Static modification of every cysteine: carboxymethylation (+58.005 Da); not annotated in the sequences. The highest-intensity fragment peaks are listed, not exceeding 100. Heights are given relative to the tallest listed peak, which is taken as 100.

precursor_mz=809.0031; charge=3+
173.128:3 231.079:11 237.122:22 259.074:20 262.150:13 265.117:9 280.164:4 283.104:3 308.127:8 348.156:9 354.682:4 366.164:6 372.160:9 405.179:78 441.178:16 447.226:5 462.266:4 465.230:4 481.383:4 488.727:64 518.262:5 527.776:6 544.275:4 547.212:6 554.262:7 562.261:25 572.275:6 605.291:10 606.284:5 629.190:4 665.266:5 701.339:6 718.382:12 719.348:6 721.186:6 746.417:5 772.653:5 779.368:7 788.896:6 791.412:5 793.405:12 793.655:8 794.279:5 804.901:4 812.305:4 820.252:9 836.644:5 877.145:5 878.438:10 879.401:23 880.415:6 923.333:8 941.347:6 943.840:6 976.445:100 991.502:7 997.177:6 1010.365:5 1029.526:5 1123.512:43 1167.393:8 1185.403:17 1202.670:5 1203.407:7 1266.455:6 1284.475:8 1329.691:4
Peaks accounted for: 976.445 y(8); 405.179 y(3); 488.727 y(8)(2+); 1123.512 y(9); 562.261 y(9)(2+); 879.401 y(7); 237.122 a(2); 259.074 PC internal; 1185.403 b(10)-H2O; 718.382 y(6); 231.079 PC-CO internal; 605.291 y(5); 265.117 b(2); 372.160 PCL internal; 348.156 b(3)-H2O; 1284.475 b(11)-H2O; 308.127 y(2); 923.333 b(8)-H2O; 1203.407 b(10); 941.347 b(8); 366.164 b(3); 572.275 PCLSI internal; 518.262 y(4); 447.226 b(4)-H2O; 665.266 b(6)-H2O; 812.305 b(7); 465.230 b(4)
Peptide: TYTVGCEECTVFPCLSIPCK
Estimated confidence: confident
Modified residues: only the fixed ones | Chemical formula: C103H157N21O38S4 | Precursor error: -0.3 ppm | Bond coverage: 14 of 19 | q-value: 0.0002 | From protein: Metalloproteinase inhibitor 1 (TIMP1, P01033) | Organism: Homo sapiens

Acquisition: The sample was obtained from Homo sapiens. Recorded for this sample: strain: adipose-derived mesenchymal stromal cells; material: conditioned medium; treatment: none (resting); extract: proteins retained on 3 kDa filter. The proteins underwent trypsin digestion. Mass spectrometer: Orbitrap Fusion.